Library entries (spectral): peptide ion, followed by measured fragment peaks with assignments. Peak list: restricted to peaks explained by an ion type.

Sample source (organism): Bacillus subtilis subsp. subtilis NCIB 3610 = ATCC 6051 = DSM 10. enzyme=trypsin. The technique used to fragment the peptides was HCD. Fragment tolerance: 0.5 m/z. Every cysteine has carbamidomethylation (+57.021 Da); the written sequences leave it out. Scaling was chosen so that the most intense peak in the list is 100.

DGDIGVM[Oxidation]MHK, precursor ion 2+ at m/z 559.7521
288.1 / 100 (b3)
718.2 / 93 (y6)
416.4 / 36 (y7^2)
550.8 / 33 (precursor-H2O^2)
719.3 / 25 (y6 M+1)
383.1 / 25 (b4-H2O)
373.2 / 22 (a4)
284.2 / 21 (y2)
502.3 / 17 (y9^2)
562.2 / 17 (y4)
831.3 / 16 (y7)
415.1 / 13 (y3)
270.1 / 12 (b3-H2O)
266.1 / 10 (y2-H2O)
832.4 / 7 (y7 M+1)
Est. probability: 85%
Could also be: DGDIGVMM[Oxidation]HK, 10%

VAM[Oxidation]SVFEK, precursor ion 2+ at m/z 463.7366
609.3 / 100 (y5)
827.3 / 94 (y7)
756.3 / 88 (y6)
423.2 / 70 (y3)
828.3 / 35 (y7 M+1)
414.2 / 34 (y7^2)
276.1 / 32 (y2)
610.3 / 26 (y5 M+1)
757.2 / 25 (y6 M+1)
387.1 / 25 (b4-H2O)
318.1 / 24 (b3)
405.2 / 21 (b4 or y3-H2O)
522.2 / 19 (y4)
424.2 / 16 (y3 M+1)
Est. probability: 99%

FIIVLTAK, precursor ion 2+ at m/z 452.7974
233.2 / 100 (a2)
644.3 / 94 (y6)
261.2 / 31 (b2)
531.2 / 29 (y5)
645.3 / 25 (y6 M+1)
432.2 / 22 (y4)
319.2 / 22 (y3)
257.1 / 13 (y5-H2O^2)
757.5 / 8 (y7)
218.2 / 8 (y2)
532.2 / 7 (y5 M+1)
414.2 / 5 (y4-H2O)
374.2 / 5 (b3)
243.1 / 4 (b2-H2O)
Est. probability: 99%

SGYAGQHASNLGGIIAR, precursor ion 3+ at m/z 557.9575
586.3 / 100 (y6)
683.0 / 78 (y14^2)
529.2 / 49 (y5)
555.0 / 37 (y11^2)
359.2 / 28 (y3)
971.5 / 27 (y10)
900.4 / 26 (y9)
308.2 / 25 (b3)
647.6 / 24 (y13^2)
455.2 / 21 (y4-NH3)
973.3 / 19 (b10)
587.4 / 18 (y6 M+1)
764.6 / 17 (y15^2)
699.3 / 16 (y7)
552.0 / 14 (precursor-H2O^3)
793.2 / 11 (y16^2)
246.2 / 11 (y2)
290.1 / 11 (b3-H2O)
901.5 / 11 (y9 M+1)
813.4 / 11 (y8)
472.2 / 10 (y4)
530.3 / 8 (y5 M+1)
1108.6 / 8 (y11)
972.4 / 6 (y10 M+1)
379.2 / 6 (b4)
974.4 / 5 (b10 M+1)
814.4 / 5 (y8 M+1)
Est. probability: 99%

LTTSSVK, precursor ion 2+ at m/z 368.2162
521.3 / 100 (y5)
622.2 / 95 (y6)
420.2 / 23 (y4)
623.2 / 17 (y6 M+1)
333.2 / 17 (y3)
215.3 / 16 (b2)
246.2 / 14 (y2)
359.2 / 13 (precursor-H2O^2)
522.3 / 12 (y5 M+1)
604.3 / 9 (y6-H2O)
298.2 / 3 (b3-H2O)
421.2 / 2 (y4 M+1)
402.2 / 2 (y4-H2O)
315.2 / 2 (y3-H2O)
Est. probability: 99%

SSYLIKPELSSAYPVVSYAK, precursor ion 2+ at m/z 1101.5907
451.2 / 100 (b4)
338.1 / 89 (b3)
320.1 / 58 (b3-H2O)
820.4 / 32 (y15^2)
452.2 / 31 (b4 M+1)
423.2 / 29 (a4)
763.3 / 26 (y7)
381.1 / 24 (y3)
564.2 / 23 (b5)
218.2 / 21 (y2)
546.1 / 17 (b5-H2O)
433.1 / 15 (b4-H2O)
876.6 / 13 (y16^2)
565.0 / 11 (b5 M+1)
Est. probability: 98%